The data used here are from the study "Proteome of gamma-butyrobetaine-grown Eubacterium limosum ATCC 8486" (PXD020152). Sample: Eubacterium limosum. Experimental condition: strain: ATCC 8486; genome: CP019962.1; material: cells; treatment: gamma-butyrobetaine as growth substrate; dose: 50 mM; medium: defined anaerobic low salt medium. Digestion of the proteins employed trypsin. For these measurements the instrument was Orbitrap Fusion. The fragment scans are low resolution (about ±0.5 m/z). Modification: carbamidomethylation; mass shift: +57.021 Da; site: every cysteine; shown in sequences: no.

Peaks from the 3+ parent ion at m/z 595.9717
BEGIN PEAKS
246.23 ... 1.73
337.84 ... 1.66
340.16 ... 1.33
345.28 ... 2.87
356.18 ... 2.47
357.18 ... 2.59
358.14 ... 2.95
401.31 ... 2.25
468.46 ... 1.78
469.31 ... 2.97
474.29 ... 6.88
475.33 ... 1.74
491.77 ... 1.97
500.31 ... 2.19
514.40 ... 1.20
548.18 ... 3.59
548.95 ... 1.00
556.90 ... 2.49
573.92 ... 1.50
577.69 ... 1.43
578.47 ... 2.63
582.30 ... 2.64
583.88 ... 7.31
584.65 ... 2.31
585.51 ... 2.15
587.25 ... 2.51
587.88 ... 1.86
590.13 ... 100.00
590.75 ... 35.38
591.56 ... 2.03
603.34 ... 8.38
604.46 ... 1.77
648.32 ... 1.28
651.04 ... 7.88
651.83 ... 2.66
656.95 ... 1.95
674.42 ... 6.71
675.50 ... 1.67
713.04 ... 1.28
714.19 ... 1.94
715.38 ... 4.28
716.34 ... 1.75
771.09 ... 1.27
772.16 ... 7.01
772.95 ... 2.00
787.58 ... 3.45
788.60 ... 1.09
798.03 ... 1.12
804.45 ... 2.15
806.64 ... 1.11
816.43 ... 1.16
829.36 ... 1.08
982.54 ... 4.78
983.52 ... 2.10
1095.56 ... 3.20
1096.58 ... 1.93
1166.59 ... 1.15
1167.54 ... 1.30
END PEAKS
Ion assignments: 590.13 -> precursor-H2O+++ | 603.34 -> y5 | 651.04 -> y11++ | 772.16 -> y13++ | 474.29 -> y4 | 674.42 -> y6 | 715.38 -> y12++ | 787.58 -> y7 | 1095.56 -> b9-NH3 | 469.31 -> b4-NH3 | 345.28 -> y3 | 582.30 -> b5-NH3 | 357.18 -> b3 | 556.90 -> b9++ | 500.31 -> b8++ | 1096.58 -> b9-NH3 iso1 | 604.46 -> y5 iso1 | 475.33 -> y4 iso1 | 675.50 -> y6 iso1 | 788.60 -> y7 iso1
Best hit: QDLEIREDLAEEVAR, 0.99
Calculated mass: 1784.8905 Da | Mass error: +1.6 ppm | Share of listed intensity explained: 61% | Cleavages seen: 8 of 14 | Source protein: Phenylalanine--tRNA ligase beta subunit (pheT, A0AAC9W4F7) | Precursor neutral mass: 1784.893 Da